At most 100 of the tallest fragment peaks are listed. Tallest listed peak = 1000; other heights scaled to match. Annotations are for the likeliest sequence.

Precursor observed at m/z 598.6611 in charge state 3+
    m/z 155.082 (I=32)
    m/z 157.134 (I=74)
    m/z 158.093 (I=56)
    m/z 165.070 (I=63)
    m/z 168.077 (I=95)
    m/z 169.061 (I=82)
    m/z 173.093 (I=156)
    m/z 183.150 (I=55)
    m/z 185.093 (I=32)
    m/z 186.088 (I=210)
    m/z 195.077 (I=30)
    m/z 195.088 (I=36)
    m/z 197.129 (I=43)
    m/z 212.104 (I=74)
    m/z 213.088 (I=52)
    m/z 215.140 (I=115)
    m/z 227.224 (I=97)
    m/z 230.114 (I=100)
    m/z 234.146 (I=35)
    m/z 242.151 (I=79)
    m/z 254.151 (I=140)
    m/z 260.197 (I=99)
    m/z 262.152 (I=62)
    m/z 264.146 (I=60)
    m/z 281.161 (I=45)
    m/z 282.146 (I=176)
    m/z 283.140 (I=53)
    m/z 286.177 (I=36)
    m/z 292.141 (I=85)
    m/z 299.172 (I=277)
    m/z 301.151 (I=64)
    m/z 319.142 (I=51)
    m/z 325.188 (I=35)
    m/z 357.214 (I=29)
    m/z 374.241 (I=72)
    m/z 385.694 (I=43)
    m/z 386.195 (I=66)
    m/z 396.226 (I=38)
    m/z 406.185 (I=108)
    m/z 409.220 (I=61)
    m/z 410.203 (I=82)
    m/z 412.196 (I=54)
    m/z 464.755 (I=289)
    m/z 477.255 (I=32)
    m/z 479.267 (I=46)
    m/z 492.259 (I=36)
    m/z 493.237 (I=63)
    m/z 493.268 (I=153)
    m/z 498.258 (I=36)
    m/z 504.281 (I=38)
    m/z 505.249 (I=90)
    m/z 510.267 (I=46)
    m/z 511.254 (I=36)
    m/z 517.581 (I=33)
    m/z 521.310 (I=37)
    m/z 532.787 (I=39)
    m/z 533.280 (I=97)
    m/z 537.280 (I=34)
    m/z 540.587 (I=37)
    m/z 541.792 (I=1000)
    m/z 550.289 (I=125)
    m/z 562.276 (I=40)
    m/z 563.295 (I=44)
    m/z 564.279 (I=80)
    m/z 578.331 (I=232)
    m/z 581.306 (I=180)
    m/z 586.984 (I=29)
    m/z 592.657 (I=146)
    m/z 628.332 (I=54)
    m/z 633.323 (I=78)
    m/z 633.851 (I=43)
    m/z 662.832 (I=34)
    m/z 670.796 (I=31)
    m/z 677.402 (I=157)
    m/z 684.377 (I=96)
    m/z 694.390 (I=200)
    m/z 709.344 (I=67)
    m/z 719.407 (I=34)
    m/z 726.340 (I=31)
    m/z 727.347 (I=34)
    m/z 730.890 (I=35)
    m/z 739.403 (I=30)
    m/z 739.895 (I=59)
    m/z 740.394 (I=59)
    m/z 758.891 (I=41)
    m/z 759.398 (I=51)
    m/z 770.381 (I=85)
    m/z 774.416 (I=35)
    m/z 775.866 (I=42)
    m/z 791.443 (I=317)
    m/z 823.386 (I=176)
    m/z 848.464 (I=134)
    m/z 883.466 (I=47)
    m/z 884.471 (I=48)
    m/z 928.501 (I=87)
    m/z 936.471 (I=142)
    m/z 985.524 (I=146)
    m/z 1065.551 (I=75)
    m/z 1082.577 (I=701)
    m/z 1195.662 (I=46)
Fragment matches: y10^2 at 541.79, y10 at 1082.58, y7 at 791.44, y8^2 at 464.76, b3 at 299.17, y5 at 578.33, b2 at 186.09, b7-18 at 694.39, b6-18 at 581.31, b3-17 at 282.15, y6 at 677.40, internal TA at 173.09, y9^2 at 493.27, y9 at 985.52, prec-18^3 at 592.66, b9-18 at 848.46, b11-18^2 at 550.29, internal PGHN at 406.19, internal QT at 230.11, y2 at 260.20, y10-17^2 at 533.28, y13^2 at 684.38, b2-18 at 168.08, y8 at 928.50, internal PGH at 292.14, b4-17 at 410.20, b2-17 at 169.06, internal LQ at 242.15, y10-17 at 1065.55, internal QT-18 at 212.10, y3 at 374.24, internal QTA at 301.15, b4-18 at 409.22, y14-17^2+i at 740.39, y14-17^2 at 739.90, a2 at 158.09, b13-18^2 at 628.33, internal QTA-18 at 283.14, internal GFN at 319.14, b15-18^2+i at 759.40, b5-18 at 510.27, y11 at 1195.66, b3-18 at 281.16, y12^2 at 633.85, b15-18^2 at 758.89, internal PGHNVG at 562.28, y4-17 at 504.28, y7^2 at 396.23, y4 at 521.31, b5-17 at 511.25, internal GH at 195.09, internal TAL at 286.18, y7-17 at 774.42, internal PG at 155.08, y14-18^2 at 739.40, y3-17 at 357.21
Match: QGLQTALPGHNVGFNIK
Probability correct: 0.99
Mods: none
Chemical formula: C80H128N24O23
Calculated mass: 1792.9584 Da
Mass error: +1.7 ppm
Intensity explained: 73%
Bonds covered: 14 of 16
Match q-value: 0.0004

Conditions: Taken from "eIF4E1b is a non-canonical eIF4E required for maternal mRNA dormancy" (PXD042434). In terms of species, the sample is from Danio rerio. Digestion: trypsin. For these spectra the fragmentation method was HCD.